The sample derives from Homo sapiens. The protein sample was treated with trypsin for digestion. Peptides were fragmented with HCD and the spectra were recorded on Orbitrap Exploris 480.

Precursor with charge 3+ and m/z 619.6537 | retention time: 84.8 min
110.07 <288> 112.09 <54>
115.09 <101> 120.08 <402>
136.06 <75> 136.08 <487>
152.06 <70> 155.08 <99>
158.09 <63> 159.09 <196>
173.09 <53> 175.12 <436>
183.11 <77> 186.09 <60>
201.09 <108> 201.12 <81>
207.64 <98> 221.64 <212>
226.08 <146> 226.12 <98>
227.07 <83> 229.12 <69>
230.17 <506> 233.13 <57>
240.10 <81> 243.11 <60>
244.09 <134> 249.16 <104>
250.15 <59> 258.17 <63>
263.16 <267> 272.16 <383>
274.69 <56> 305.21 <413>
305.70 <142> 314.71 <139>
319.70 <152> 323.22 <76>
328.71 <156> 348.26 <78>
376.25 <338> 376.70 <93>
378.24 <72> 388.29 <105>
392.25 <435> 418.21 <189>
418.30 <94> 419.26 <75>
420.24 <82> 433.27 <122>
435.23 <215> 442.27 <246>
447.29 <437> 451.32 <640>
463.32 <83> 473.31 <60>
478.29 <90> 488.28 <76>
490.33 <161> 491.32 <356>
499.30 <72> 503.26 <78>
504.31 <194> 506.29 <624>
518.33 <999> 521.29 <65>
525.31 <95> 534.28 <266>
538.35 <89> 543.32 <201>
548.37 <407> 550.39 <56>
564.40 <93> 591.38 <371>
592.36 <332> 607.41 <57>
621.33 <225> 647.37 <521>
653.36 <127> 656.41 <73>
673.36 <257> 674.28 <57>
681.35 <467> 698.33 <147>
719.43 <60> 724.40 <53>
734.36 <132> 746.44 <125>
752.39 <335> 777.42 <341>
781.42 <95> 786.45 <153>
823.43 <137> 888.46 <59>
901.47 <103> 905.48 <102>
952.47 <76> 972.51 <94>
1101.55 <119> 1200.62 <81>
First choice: [TMTpro]-DGGFAAEQGVSVPYR
Certainty: almost certain, 99%
Formula: C76[13C]7H126N20[15N]2O26
Share of listed intensity explained: 31%
Backbone bonds with an ion: 10 of 14
Taxon: Homo sapiens
Precursor neutral mass: 1855.939 Da
Order not fixed by the main ion series: G9-V10, S11-V12, P13-Y14
Ions assigned: R-NH3 immonium (112.09); F immonium (120.08); Y immonium (136.08); y1-NH3 (158.09); y1 (175.12); intact tag (305.21); a1 (392.25); y3-NH3 (418.21); b1 (420.24); y3 (435.23); a3 (506.29); b3 (534.28); y5 (621.33); a4 (653.36); b4 (681.35); a5 (724.40); b5 (752.39); y7 (777.42); b6 (823.43); y8-NH3 (888.46); y8 (905.48); b7 (952.47)